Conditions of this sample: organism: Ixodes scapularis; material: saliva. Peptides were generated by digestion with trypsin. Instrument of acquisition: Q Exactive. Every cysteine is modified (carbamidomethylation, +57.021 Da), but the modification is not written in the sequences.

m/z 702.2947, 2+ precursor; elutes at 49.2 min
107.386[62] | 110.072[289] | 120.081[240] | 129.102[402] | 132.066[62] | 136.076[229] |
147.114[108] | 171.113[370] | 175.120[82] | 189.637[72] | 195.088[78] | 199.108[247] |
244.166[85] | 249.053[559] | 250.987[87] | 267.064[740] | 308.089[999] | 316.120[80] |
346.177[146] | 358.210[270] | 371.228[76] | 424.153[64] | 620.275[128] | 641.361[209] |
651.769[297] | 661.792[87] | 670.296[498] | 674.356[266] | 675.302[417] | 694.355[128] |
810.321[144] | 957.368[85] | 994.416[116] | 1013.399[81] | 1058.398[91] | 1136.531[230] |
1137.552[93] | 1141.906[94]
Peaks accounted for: 147.11 -> y1 +K | 810.32 -> y7 | 957.37 -> y8 +M[Oxidation] | 1058.40 -> y9 +T | 651.77 -> y11++ +PF | 199.11 -> b2 +TP | 346.18 -> b3 +F | 129.10 -> y1-H2O | 994.42 -> y9-CH4SO | 171.11 -> a2 | 670.30 -> precursor-CH4SO++ | 120.08 -> imm. F
Plausible peptides:
#1 TPFTM[Oxidation]GETDNM[Oxidation]K (very high)
Modifications: oxidation on M5 and oxidation on M11
Chemical formula: C57H90N14O23S2
Theoretical neutral mass: 1402.5745 Da
Mass error: +0.3 ppm
Matched intensity: 33%
Bond coverage: 6 of 11
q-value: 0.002
Residues the ladder does not order: G6-M11